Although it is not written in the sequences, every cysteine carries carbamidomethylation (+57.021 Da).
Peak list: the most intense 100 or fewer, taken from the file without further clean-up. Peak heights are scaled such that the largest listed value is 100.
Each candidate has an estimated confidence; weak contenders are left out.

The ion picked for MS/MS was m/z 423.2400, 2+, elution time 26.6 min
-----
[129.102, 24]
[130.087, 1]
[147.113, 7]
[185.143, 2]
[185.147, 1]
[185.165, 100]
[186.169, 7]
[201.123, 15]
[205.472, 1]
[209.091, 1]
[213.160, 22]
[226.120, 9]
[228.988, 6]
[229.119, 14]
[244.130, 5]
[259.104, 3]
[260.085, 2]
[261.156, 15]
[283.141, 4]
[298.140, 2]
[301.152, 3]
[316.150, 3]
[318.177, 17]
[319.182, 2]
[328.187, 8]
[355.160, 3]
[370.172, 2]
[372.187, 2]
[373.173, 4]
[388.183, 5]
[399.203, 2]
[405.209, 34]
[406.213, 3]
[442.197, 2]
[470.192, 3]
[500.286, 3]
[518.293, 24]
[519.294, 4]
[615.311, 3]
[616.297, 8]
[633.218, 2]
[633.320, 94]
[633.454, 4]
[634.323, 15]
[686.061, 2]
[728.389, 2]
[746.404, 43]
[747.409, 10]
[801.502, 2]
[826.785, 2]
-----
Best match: VLDLSGNK (99%)
Molecular formula: C36H64N10O13
Calculated mass: 844.4654 Da
Matched intensity: 91%
Cleavages seen: 7 of 7
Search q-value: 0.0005
Labelled peaks: 147.113 y1, 261.156 y2, 318.177 y3, 405.209 y4, 518.293 y5, 633.320 y6, 746.404 y7, 213.160 b2, 328.187 b3, 129.102 y1-H2O, 130.087 y1-NH3, 244.130 y2-NH3, 301.152 y3-NH3, 388.183 y4-NH3, 500.286 y5-H2O, 615.311 y6-H2O, 616.297 y6-NH3, 728.389 y7-H2O, 185.165 a2, 201.123 internal-LS, 229.119 internal-LD, 259.104 internal-SGN, 298.140 internal-DLS-H2O, 316.150 internal-DLS, 372.187 internal-LSGN, 373.173 internal-DLSG, 186.169 a2 M+1, 319.182 y3 M+1, 406.213 y4 M+1, 519.294 y5 M+1, 634.323 y6 M+1, 747.409 y7 M+1

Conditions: Sample details: organism: Metallosphaera javensis; material: whole cells; treatment: none (host monoculture). The peptides result from digestion with trypsin. Instrument: Orbitrap Exploris 480; fragmentation: HCD.